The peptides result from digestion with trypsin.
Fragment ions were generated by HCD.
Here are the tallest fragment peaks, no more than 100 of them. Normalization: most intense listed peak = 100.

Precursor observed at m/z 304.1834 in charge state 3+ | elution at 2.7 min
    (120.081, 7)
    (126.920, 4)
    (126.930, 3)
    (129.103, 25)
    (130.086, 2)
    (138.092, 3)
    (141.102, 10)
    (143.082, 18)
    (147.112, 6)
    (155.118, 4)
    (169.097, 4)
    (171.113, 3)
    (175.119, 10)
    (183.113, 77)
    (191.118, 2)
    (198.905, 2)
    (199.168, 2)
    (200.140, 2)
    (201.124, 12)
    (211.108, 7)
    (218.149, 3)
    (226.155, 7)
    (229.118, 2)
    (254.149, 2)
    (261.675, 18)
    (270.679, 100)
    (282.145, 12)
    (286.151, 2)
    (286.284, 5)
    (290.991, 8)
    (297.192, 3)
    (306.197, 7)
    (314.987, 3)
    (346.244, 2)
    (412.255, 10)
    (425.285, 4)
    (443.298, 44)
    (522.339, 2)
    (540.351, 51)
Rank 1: EVAAPPKAK (prob. 0.99)
Modifications: none
Monoisotopic mass: 909.5284 Da
Cleavages seen: 7 of 8
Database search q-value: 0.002
Residues the ladder does not order: E1-V2
Identified fragments: y1-H2O 129.103, y1-NH3 130.086, internal AP-CO 141.102, internal AA 143.082, y1 147.112, internal AP 169.097, internal VA 171.113, y2-H2O 200.140, a2 201.124, b2-H2O 211.108, y2 218.149, internal PK 226.155, b2 229.118, y5(2+) 270.679, b3-H2O 282.145, internal PKA 297.192, y6(2+) 306.197, y3 346.244, y4-H2O 425.285, y4 443.298, y5 540.351